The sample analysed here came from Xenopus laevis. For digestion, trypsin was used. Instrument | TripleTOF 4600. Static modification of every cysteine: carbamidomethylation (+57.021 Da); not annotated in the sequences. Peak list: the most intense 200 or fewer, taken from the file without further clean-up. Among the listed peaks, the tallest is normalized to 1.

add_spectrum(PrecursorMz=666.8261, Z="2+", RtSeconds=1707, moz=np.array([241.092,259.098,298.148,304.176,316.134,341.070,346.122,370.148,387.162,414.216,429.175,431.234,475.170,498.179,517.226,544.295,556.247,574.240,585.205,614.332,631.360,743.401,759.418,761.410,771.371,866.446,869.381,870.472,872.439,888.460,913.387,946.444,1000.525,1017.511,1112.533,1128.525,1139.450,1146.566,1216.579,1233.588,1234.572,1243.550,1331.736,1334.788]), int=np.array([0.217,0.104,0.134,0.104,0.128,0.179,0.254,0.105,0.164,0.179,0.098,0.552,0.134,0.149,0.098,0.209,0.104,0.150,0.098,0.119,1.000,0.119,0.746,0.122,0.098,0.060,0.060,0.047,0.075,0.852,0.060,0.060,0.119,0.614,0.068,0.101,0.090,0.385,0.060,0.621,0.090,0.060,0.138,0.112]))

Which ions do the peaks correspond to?
431.234	y3
631.360	y5
759.418	y6
888.460	y7
1017.511	y8
1146.566	y9
1233.588	y10
574.240	b5
414.216	y3-NH3
614.332	y5-NH3
1128.525	y9-H2O
298.148	b3-H2O
475.170	internal SEEE

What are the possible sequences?
VSEEEQSIQQR
Est. probability: 0.99

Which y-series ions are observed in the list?
y3, y5, y6, y7, y8, y9 and y10.

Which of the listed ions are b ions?
b5.

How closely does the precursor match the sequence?
From the calculated m/z, 666.8231, an error of +4.4 ppm follows.

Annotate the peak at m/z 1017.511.
The ion y8 accounts for m/z 1017.511: the last 8 residues (EEQSIQQR), charge 1+.